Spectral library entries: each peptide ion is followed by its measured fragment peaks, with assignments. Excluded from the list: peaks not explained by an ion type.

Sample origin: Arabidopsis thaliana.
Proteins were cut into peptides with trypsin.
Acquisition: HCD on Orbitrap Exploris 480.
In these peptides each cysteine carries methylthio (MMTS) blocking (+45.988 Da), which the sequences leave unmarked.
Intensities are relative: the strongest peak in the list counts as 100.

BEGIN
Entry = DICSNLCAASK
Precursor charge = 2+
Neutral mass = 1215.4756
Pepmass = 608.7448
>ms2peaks
	(129.10 6.67) <y1-H2O>
	(147.11 6.14) <y1>
	(201.12 100.00) <a2>
	(229.12 15.10) <b2>
	(234.15 5.85) <y2>
	(305.18 4.46) <y3>
	(376.22 5.62) <y4>
	(525.22 14.39) <y5>
	(638.30 8.06) <y6>
	(839.38 12.30) <y8>
	(988.38 25.59) <y9>
END
Conf.: 99%

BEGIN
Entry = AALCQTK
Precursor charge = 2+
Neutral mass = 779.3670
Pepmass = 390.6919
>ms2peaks
	(129.10 22.96) <y1-H2O>
	(130.09 6.23) <y1-NH3>
	(143.08 52.20) <b2>
	(147.11 14.15) <y1>
	(157.13 18.48) <AL-CO internal>
	(185.13 8.25) <AL internal>
	(212.10 2.99) <QT-H2O internal>
	(230.11 4.64) <QT internal>
	(230.15 9.53) <y2-H2O>
	(235.09 7.89) <LC-CO internal>
	(248.16 38.33) <y2>
	(256.17 3.29) <b3>
	(263.09 5.45) <LC internal>
	(278.06 17.15) <CQ internal>
	(319.65 4.22) <y5(2+)>
	(358.21 17.11) <y3-H2O>
	(359.19 20.32) <y3-NH3>
	(376.22 13.82) <y3>
	(379.11 6.70) <CQT internal>
	(492.20 5.10) <LCQT internal>
	(507.21 7.10) <y4-H2O>
	(525.22 100.00) <y4>
	(620.29 6.16) <y5-H2O>
	(638.30 82.37) <y5>
	(709.34 33.47) <y6>
END
Conf.: 99%